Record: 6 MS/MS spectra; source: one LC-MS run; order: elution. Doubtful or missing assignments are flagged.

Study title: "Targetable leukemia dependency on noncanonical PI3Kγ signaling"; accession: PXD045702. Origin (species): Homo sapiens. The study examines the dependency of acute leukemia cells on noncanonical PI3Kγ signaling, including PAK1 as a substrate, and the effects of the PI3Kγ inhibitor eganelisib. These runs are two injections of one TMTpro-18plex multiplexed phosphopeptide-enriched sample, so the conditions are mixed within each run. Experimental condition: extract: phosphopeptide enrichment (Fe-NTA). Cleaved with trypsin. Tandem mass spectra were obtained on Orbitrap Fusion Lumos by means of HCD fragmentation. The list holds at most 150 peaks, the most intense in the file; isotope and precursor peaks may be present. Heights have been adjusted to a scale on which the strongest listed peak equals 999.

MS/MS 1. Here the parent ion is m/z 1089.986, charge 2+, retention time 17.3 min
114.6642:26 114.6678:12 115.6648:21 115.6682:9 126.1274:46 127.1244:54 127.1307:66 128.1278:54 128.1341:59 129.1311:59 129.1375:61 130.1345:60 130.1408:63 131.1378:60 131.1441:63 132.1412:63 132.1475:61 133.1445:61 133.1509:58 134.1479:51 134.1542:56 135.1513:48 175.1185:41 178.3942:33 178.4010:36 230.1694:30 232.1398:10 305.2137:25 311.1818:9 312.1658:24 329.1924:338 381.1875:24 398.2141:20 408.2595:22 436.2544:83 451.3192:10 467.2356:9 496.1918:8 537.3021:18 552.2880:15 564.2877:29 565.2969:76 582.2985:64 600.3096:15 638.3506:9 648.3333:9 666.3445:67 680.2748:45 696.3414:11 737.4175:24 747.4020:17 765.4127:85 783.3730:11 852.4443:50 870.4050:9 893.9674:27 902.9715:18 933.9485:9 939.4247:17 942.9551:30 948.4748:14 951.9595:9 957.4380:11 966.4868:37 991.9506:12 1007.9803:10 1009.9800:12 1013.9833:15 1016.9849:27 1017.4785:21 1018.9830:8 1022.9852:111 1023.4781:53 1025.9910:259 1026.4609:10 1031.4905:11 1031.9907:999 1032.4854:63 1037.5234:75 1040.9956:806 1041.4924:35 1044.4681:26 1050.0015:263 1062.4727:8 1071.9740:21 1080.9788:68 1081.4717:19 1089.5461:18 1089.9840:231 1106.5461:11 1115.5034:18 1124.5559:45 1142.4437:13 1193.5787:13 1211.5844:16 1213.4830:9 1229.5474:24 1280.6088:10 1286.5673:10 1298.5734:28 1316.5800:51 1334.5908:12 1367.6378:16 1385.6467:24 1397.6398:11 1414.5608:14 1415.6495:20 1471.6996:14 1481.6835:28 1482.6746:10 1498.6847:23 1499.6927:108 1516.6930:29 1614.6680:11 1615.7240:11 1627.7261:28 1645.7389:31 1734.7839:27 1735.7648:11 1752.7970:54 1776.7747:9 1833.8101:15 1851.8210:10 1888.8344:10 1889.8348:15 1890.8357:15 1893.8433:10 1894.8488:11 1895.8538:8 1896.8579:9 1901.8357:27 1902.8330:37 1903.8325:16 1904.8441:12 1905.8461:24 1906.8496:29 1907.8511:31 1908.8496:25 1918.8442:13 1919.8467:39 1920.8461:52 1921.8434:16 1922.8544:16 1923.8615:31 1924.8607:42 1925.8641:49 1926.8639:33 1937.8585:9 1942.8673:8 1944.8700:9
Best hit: [TMTpro]-METVSNASSSSNPSS[Phospho]PGR, highly likely, 95%
Share of listed intensity explained: 56%
Explained peaks:
p-H3PO4++ 1041.00
y3+ 329.19
p++ 1089.98
b12+ 1499.69
b4+ 765.41
b1+ 436.25
b2+ 565.30
b7+ 1037.52
p-H2O++ 1080.98
b3+ 666.34
reporter ion 127.13
y6-H3PO4+ 582.30
reporter ion 132.14
reporter ion 130.14
reporter ion 131.14
reporter ion 133.14
reporter ion 132.15
reporter ion 129.14
reporter ion 130.13
reporter ion 131.14
reporter ion 128.13
reporter ion 129.13
reporter ion 133.15
reporter ion 134.15
reporter ion 128.13
reporter ion 127.12
b15-H3PO4+ 1752.80
reporter ion 134.15
y14-H3PO4+ 1316.58
b5+ 852.44
reporter ion 135.15
reporter ion 126.13
y6+ 680.27
b8+ 1124.56
y1+ 175.12
b6+ 966.49
p-H3PO4++ isotope 1041.49
y17-H3PO4+ 1645.74
y16-H3PO4+ 1516.69
b12-H2O+ 1481.68
y11-H3PO4+ 1044.47
tag ion 305.21
b11+ 1385.65
y13-H3PO4+ 1229.55
y3-NH3+ 312.17
a4+ 737.42
a1+ 408.26
y4-H3PO4+ 398.21
y15-H3PO4+ 1415.65
p-H2O++ isotope 1081.47
a2+ 537.30
y12-H3PO4+ 1115.50
b4-H2O+ 747.40
b11-H2O+ 1367.64
b9+ 1211.58
y14+ 1414.56
a12+ 1471.70
b6-H2O+ 948.47
b9-H2O+ 1193.58
y11+ 1142.44
y8-H3PO4+ 783.37
y10-H3PO4+ 957.44
b8-H2O+ 1106.55
y7-H3PO4+ 696.34
y16+ 1614.67
b10-H2O+ 1280.61
b12-H2O+ isotope 1482.67
y2+ 232.14
y9-H3PO4+ 870.41
y12+ 1213.48
y3-H2O+ 311.18
a3+ 638.35
b3-H2O+ 648.33
y4+ 496.19

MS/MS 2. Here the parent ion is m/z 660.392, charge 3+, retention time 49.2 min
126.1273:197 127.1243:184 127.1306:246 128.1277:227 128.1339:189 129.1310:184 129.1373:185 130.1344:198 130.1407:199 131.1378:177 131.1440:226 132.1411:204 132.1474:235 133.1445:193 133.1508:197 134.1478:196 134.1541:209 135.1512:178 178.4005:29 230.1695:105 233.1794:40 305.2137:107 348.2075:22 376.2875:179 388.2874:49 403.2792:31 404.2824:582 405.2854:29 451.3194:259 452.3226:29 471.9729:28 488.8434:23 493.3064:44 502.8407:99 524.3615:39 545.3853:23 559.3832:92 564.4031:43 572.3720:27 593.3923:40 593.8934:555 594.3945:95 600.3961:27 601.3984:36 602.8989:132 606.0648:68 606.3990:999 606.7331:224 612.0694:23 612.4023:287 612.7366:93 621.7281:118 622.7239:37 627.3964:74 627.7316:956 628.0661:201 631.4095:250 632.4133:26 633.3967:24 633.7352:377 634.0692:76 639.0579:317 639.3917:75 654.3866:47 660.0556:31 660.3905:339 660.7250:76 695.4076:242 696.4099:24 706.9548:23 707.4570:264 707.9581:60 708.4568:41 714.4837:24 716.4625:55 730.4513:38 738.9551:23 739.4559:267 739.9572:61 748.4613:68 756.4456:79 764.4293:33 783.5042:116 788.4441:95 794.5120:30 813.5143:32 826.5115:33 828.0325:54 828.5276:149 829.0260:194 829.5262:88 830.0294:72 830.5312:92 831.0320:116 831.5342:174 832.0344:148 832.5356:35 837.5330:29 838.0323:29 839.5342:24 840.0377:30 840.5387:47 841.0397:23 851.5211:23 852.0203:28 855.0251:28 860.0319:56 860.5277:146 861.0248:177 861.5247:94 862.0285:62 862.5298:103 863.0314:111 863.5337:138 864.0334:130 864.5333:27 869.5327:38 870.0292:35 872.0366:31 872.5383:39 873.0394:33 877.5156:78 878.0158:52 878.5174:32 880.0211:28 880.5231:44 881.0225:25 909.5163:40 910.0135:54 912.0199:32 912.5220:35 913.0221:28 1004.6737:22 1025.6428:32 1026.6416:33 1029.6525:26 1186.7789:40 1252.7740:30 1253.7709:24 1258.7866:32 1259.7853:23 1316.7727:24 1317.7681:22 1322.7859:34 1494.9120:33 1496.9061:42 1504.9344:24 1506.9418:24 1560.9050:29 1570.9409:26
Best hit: [TMTpro]-VPAK[TMTpro]LS[Phospho]PM[Oxidation]K[TMTpro], almost certain, 99%
Share of listed intensity explained: 55%
Explained peaks:
p-H3PO4+++ 627.73
b1+ 404.28
b6-H3PO4++ 593.89
p+++ 660.39
p-CH4SO+++ 639.06
y8-H3PO4++ 739.46
y1+ 451.32
y3-CH4SO+ 631.41
reporter ion 127.13
y3+ 695.41
reporter ion 132.15
reporter ion 128.13
reporter ion 131.14
reporter ion 134.15
reporter ion 132.14
p-H3PO4+++ isotope 628.07
reporter ion 130.14
reporter ion 130.13
reporter ion 133.15
reporter ion 126.13
reporter ion 134.15
reporter ion 133.14
reporter ion 128.13
reporter ion 129.14
reporter ion 129.13
reporter ion 127.12
a1+ 376.29
reporter ion 135.15
reporter ion 131.14
tag ion 305.21
b4++ 502.84
y8++ 788.44
b6-H3PO4++ isotope 594.39
b5++ 559.38
y8-CH4SO++ 756.45
y5-H3PO4+ 877.52
p+++ isotope 660.73
p-CH4SO+++ isotope 639.39
y8-H3PO4++ isotope 739.96
p-H2O+++ 654.39
b6-H3PO4+ 1186.78
internal-PAK[TMTpro] 601.40
y4-H3PO4+ 764.43
y5-H3PO4+ isotope 878.52
b1+ isotope 405.29
y1+ isotope 452.32
b3+ 572.37
y3-CH4SO+ isotope 632.41
y3+ isotope 696.41
internal-PAK[TMTpro]L 714.48
y3++ 348.21
b4+ 1004.67

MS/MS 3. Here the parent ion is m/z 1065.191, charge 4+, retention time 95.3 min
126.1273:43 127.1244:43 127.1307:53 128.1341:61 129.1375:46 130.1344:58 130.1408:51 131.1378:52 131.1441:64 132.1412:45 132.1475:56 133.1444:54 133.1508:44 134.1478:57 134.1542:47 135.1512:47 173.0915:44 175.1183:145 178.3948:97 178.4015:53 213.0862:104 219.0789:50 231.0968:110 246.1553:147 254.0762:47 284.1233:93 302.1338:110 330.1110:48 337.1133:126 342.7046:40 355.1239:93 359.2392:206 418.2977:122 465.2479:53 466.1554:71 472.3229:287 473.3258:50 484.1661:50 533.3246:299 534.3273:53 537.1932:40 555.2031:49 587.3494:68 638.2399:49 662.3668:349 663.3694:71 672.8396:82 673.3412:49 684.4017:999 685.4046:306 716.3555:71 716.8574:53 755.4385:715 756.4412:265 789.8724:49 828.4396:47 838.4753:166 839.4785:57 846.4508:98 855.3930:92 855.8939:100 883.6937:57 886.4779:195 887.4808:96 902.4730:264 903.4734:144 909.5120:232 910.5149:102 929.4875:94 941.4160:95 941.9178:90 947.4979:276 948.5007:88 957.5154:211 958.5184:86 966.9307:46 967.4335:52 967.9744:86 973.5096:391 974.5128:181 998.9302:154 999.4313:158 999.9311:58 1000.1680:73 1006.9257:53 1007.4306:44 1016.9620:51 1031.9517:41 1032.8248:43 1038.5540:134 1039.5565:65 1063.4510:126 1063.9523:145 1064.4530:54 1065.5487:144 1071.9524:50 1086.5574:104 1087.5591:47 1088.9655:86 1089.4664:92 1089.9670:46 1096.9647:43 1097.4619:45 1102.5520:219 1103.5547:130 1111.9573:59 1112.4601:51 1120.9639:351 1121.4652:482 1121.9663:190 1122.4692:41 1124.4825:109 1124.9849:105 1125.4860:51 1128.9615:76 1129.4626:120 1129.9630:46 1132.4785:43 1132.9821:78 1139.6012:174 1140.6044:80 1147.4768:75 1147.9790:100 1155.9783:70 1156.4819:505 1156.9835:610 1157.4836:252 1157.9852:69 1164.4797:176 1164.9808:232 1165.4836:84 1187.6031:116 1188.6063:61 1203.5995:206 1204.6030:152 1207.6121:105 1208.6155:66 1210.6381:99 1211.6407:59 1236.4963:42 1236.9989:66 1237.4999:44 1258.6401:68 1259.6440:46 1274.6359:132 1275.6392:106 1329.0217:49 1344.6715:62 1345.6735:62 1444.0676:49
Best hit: [TMTpro]-IDEPSTPYHSM[Oxidation]MGDDEDAC[Carbamidomethyl]S[Phospho]DTEATEAM[Oxidation]APDILAR, about even, 55%; alternatively [TMTpro]-IDEPSTPYHSM[Oxidation]MGDDEDAC[Carbamidomethyl]SDT[Phospho]EATEAM[Oxidation]APDILAR, less likely, 35%; alternatively [TMTpro]-IDEPSTPYHSMM[Oxidation]GDDEDAC[Carbamidomethyl]S[Phospho]DTEATEAM[Oxidation]APDILAR, less likely, 10%
Explained peaks for the first candidate:
y6+ 684.40
y7+ 755.44
b18++ isotope 1156.98
b18++ 1156.48
b17++ isotope 1121.47
y9+ 973.51
b17++ 1120.96
b3+ 662.37
y6+ isotope 685.40
b2+ 533.32
y4+ 472.32
b6+ 947.50
y7+ isotope 756.44
y8+ 902.47
b18++ 2nd isotope 1157.48
y9-CH4SO+ 909.51
y10+ 1102.55
y11+ 1203.60
y3+ 359.24
b17++ 2nd isotope 1121.97
y9+ isotope 974.51
y11-CH4SO+ 1139.60
y8-CH4SO+ 838.48
b15++ isotope 999.43
b15++ 998.93
y11+ isotope 1204.60
y2+ 246.16
b16++ isotope 1063.95
y1+ 175.12
y8+ isotope 903.47
y10-CH4SO+ 1038.55
y12+ 1274.64
y10+ isotope 1103.55
b16++ 1063.45
b1+ 418.30
internal-TE 231.10
internal-TEA 302.13
y12+ isotope 1275.64
b8+ 1207.61
internal-PD 213.09
y9-CH4SO+ isotope 910.51
b18-H2O++ isotope 1147.98
b12++ isotope 855.89
y12-CH4SO+ 1210.64
b5+ 846.45
b14++ 941.42
b6-H2O+ 929.49
internal-APD 284.12
b12++ 855.39
b14++ isotope 941.92
b6+ isotope 948.50
b9++ 672.84
y11-CH4SO+ isotope 1140.60
b18-H2O++ 1147.48
b3+ isotope 663.37
b10++ 716.36
b18++ 3rd isotope 1157.99
y5+ 587.35
b19++ isotope 1237.00
b8+ isotope 1208.62
y10-CH4SO+ isotope 1039.56
reporter ion 131.14
b9+ isotope 1345.67
b9+ 1344.67
reporter ion 128.13
b17-H2O++ 1111.96
y12-CH4SO+ isotope 1211.64
reporter ion 130.13
b15++ 2nd isotope 999.93
y8-CH4SO+ isotope 839.48
reporter ion 134.15
reporter ion 132.15
b16++ 2nd isotope 1064.45
reporter ion 133.14
reporter ion 127.13
b10++ isotope 716.86
b2+ isotope 534.33
reporter ion 131.14
b17-H2O++ isotope 1112.46
reporter ion 130.14
y4+ isotope 473.33
internal-AM[Oxidation] 219.08
b11++ 789.87
b9++ isotope 673.34
b5-H2O+ 828.44
reporter ion 135.15
reporter ion 134.15
reporter ion 129.14
reporter ion 132.14
internal-AT 173.09
b19++ 2nd isotope 1237.50
reporter ion 133.15
reporter ion 126.13
reporter ion 127.12
b19++ 1236.50
b17++ 3rd isotope 1122.47
y6++ 342.70

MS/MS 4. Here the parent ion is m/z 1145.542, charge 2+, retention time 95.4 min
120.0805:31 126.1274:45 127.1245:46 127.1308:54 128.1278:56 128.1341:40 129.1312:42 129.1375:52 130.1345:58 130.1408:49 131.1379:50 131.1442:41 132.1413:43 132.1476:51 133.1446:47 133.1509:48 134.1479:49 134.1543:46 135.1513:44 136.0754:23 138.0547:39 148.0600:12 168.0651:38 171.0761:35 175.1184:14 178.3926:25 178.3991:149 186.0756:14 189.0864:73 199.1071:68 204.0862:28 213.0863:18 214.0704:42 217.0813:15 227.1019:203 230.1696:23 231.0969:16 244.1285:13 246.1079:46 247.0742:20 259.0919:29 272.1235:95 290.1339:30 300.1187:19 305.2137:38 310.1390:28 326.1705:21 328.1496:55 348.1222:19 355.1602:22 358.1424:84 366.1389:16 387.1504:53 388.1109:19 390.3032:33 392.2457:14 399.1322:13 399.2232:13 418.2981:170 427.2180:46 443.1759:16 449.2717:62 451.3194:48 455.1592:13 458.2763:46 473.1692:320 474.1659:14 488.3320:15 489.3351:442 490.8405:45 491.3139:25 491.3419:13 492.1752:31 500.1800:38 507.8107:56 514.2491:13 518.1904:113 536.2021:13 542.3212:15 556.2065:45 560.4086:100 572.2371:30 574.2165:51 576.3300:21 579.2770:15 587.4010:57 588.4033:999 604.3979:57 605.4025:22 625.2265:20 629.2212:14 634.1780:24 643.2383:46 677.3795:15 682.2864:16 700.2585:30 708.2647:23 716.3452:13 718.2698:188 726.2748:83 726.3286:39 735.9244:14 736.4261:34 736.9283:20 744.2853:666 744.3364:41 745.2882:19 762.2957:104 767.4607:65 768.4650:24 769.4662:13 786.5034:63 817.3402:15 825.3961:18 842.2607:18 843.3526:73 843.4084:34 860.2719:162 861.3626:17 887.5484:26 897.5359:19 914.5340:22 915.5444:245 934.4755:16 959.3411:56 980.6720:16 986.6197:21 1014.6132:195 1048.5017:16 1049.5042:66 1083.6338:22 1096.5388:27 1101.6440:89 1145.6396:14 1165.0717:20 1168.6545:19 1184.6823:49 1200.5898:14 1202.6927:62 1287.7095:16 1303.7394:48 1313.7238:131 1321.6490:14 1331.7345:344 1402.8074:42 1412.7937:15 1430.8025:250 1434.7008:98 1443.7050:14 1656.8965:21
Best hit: [TMTpro]-LAVPTEVSTEVPEMDTS[Phospho]T, about even, 60%; alternatively [TMTpro]-LAVPTEVSTEVPEMDT[Phospho]ST, less likely, 30%
Explained peaks for the first candidate:
b3+ 588.40
b2+ 489.34
b10+ 1331.73
internal-PEMD 473.17
b11+ 1430.80
b6+ 915.54
internal-PE 227.10
b7+ 1014.61
b1+ 418.30
y7+ 860.27
b10-H2O+ 1313.72
y7-H3PO4+ 762.30
a3+ 560.41
b8+ 1101.64
internal-PEM 358.14
y2-H3PO4+ 189.09
internal-PT 199.11
b5+ 786.50
b9+ 1202.69
reporter ion 130.13
reporter ion 128.13
y8+ 959.34
internal-PTE 328.15
reporter ion 127.13
reporter ion 129.14
internal-PEMDT 574.22
reporter ion 132.15
reporter ion 131.14
reporter ion 130.14
b9-H2O+ 1184.68
reporter ion 134.15
a10+ 1303.74
reporter ion 133.15
reporter ion 133.14
internal-VPTE 427.22
reporter ion 127.12
reporter ion 134.15
reporter ion 126.13
reporter ion 135.15
reporter ion 132.14
reporter ion 129.13
a11+ 1402.81
reporter ion 131.14
reporter ion 128.13
tag ion 305.21
a1+ 390.30
y3-H3PO4+ 290.13
internal-PTE-H2O 310.14
a6+ 887.55
y5+ 634.18
b8-H2O+ 1083.63
internal-EVP 326.17
a7+ 986.62
b13+ 1656.90
internal-MD 247.07
internal-MDT 348.12
b6-H2O+ 897.54
y3+ 388.11
internal-TE-H2O 213.09
y7-H2O+ 842.26
y8-H3PO4+ 861.36
internal-TE 231.10
internal-DT 217.08
b11-H2O+ 1412.79
y5-H3PO4+ 536.20
internal-PTEVS 514.25

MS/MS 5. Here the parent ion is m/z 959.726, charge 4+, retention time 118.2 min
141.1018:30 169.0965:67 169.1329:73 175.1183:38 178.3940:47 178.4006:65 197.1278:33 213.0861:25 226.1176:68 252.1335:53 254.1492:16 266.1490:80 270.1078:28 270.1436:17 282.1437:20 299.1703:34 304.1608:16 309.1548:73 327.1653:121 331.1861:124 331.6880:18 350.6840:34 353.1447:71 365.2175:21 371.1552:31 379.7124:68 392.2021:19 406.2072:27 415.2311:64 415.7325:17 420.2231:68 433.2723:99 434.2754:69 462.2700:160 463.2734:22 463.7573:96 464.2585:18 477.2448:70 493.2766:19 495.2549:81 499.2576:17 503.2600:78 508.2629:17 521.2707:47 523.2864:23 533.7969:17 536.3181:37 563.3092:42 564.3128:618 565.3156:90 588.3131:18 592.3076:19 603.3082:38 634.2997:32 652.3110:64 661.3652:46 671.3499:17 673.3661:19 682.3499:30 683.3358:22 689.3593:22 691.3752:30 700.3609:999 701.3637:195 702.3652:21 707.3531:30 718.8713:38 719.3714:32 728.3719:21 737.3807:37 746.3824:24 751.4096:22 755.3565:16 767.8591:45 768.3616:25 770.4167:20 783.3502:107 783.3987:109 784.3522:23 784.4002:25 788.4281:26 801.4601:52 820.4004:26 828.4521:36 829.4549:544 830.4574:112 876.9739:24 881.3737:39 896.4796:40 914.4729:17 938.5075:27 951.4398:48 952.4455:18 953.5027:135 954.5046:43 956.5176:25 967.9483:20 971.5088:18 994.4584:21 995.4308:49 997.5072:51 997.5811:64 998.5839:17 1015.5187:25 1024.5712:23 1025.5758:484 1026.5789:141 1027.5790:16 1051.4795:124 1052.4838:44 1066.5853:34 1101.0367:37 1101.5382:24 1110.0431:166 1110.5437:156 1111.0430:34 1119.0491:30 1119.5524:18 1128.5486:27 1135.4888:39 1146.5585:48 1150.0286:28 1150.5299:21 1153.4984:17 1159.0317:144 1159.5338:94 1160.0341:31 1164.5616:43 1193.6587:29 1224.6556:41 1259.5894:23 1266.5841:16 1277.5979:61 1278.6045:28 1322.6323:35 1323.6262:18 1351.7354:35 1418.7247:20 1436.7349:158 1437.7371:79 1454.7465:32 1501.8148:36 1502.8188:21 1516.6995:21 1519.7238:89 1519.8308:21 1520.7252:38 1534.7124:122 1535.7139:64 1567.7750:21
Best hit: [TMTpro]-GAMPPAPVPAGTPAPPGPATMMPDGTLGLT[Phospho]PPTTER, almost certain, 99%
Share of listed intensity explained: 74%
Explained peaks:
y6+ 700.36
b3+ 564.31
b6+ 829.45
b8+ 1025.58
y6+ isotope 701.36
y22-H3PO4++ 1110.04
internal-PPAPV 462.27
y14-H3PO4+ 1436.73
y22-H3PO4++ isotope 1110.54
y22++ 1159.03
b8+ isotope 1026.58
y9-H3PO4+ 953.50
y9+ 1051.48
y14+ 1534.71
internal-PAGT 327.17
b6+ isotope 830.46
y7-H3PO4+ 783.40
b2+ 433.27
y22++ isotope 1159.53
b3+ isotope 565.32
internal-PAGTPA 495.25
internal-PPA 266.15
y14-H3PO4+ isotope 1437.74
internal-PV-CO 169.13
internal-PAPPG 420.22
internal-PAG 226.12
internal-PA 169.10
y14+ isotope 1535.71
a8+ 997.58
internal-PPG 252.13
a6+ 801.46
y10-H2O+ 1146.56
internal-PPGPAT 521.27
b4+ 661.37
y14++ 767.86
y9+ isotope 1052.48
y9-H3PO4+ isotope 954.50
y10+ 1164.56
y12-H3PO4+ 1224.66
y8-H3PO4+ 896.48
y7+ 881.37
y1+ 175.12
y5+ 603.31
y14-H3PO4++ 718.87
a3+ 536.32
b14-H2O+ 1501.81
b12+ 1351.74
y12+ 1322.63
y10-H3PO4+ 1066.59
y6++ 350.68
y22-H3PO4++ 2nd isotope 1111.04
internal-PV 197.13
y14-H3PO4++ isotope 719.37
internal-PDGT 371.16
y22++ 2nd isotope 1160.03
y6-H2O+ 682.35
internal-PA-CO 141.10
b10+ 1193.66
internal-PDG 270.11
y22-H2O++ 1150.03
y14++ isotope 768.36
y7-H3PO4+ isotope 784.40
internal-PD 213.09
internal-PVPAGT 523.29
y6-NH3+ 683.34
internal-PPAPV isotope 463.27
y14-H2O+ 1516.70
y6+ 2nd isotope 702.37
b14-H2O+ isotope 1502.82
y8+ 994.46
internal-PAPV 365.22
b14+ 1519.83
y22-H2O++ isotope 1150.53
y15-H3PO4+ 1567.78
y7-H3PO4++ 392.20
y12+ isotope 1323.63
y10-H3PO4++ 533.80
a8+ isotope 998.58
internal-TPA 270.14
b8+ 2nd isotope 1027.58
y2+ 304.16

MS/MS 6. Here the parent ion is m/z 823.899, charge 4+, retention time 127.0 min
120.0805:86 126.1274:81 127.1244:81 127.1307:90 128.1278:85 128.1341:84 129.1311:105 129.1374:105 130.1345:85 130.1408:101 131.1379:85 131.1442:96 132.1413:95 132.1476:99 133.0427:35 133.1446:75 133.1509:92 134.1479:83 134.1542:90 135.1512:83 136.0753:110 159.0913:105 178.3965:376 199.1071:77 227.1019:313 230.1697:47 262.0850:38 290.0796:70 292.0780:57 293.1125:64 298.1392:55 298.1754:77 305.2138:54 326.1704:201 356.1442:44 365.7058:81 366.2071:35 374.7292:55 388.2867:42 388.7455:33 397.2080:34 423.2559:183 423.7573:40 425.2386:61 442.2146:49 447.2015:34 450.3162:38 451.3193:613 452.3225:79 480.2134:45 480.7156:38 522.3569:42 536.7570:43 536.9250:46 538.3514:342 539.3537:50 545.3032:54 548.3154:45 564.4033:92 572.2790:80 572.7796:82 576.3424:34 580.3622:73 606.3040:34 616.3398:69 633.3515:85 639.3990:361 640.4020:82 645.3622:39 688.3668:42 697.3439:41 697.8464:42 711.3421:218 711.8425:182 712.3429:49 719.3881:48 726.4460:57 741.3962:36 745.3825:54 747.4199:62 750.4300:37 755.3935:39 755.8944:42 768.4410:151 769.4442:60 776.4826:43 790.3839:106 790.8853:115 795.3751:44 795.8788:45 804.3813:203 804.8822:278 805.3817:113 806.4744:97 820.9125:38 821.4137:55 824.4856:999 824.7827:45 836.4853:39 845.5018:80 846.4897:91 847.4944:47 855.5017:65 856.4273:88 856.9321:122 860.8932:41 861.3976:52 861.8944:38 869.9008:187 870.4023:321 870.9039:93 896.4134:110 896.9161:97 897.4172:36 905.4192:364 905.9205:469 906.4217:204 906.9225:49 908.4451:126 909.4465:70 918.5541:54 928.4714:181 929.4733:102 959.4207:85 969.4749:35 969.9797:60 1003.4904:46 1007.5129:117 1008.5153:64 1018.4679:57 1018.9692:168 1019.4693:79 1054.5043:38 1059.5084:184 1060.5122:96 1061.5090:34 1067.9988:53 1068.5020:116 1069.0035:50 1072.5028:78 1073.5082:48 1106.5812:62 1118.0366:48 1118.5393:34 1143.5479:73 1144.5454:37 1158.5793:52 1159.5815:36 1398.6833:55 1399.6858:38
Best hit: [TMTpro]-RDSFIGT[Phospho]PYWMAPEVVMC[Carbamidomethyl]ETSK[TMTpro], more likely than not, 80%; alternatively [TMTpro]-RDS[Phospho]FIGTPYWMAPEVVMC[Carbamidomethyl]ETSK[TMTpro], less likely, 20%
Explained peaks for the first candidate:
y1+ 451.32
b12++ isotope 905.92
b12++ 905.42
y3+ 639.40
y2+ 538.35
b11++ isotope 870.40
internal-PE 227.10
b10++ isotope 804.88
b9++ 711.34
b12++ 2nd isotope 906.42
b10++ 804.38
internal-PEV 326.17
b11++ 869.90
y6+ 1059.51
b9++ isotope 711.84
y5+ 928.47
y4+ 768.44
b12-H3PO4++ isotope 856.93
b15++ isotope 1068.50
b10++ 2nd isotope 805.38
b12-H2O++ 896.41
imm Y 136.08
reporter ion 129.13
reporter ion 129.14
imm W 159.09
y5+ isotope 929.47
reporter ion 130.14
reporter ion 132.15
b12-H2O++ isotope 896.92
reporter ion 131.14
y6+ isotope 1060.51
reporter ion 132.14
b11++ 2nd isotope 870.90
reporter ion 133.15
reporter ion 134.15
reporter ion 127.13
b12-H3PO4++ 856.43
imm F 120.08
reporter ion 128.13
reporter ion 131.14
reporter ion 130.13
reporter ion 128.13
reporter ion 134.15
reporter ion 135.15
b7-H2O++ isotope 572.78
y3+ isotope 640.40
reporter ion 126.13
reporter ion 127.12
b7-H2O++ 572.28
y1+ isotope 452.32
internal-PE-CO 199.11
reporter ion 133.14
b7-H2O+ 1143.55
internal-C[Carbamidomethyl]E 290.08
internal-PEVV 425.24
y4+ isotope 769.44
b14-H3PO4++ isotope 969.98
internal-MC[Carbamidomethyl] 292.08
b14++ 1018.47
b11-H3PO4++ isotope 821.41
internal-APE 298.14
tag ion 305.21
b15++ 1068.00
b11-H2O++ isotope 861.40
y7+ 1158.58
b15++ 2nd isotope 1069.00
y2+ isotope 539.35
b12++ 3rd isotope 906.92
b9++ 2nd isotope 712.34
b10-H2O++ isotope 795.88
b10-H2O++ 795.38
b10-H3PO4++ isotope 755.89
b11-H2O++ 860.89
b10-H3PO4++ 755.39
b3-H2O+ 645.36
internal-C[Carbamidomethyl]E-CO 262.09
b11-H3PO4++ 820.91
b11-H2O++ 2nd isotope 861.89
b7-H2O+ isotope 1144.55
y4-H2O+ 750.43
b12-H2O++ 2nd isotope 897.42
y7+ isotope 1159.58
imm C(cam) 133.04
b14-H3PO4++ 969.47
y6+ 2nd isotope 1061.51
internal-PYW 447.20
b4-NH3++ 397.21
b2+ 576.34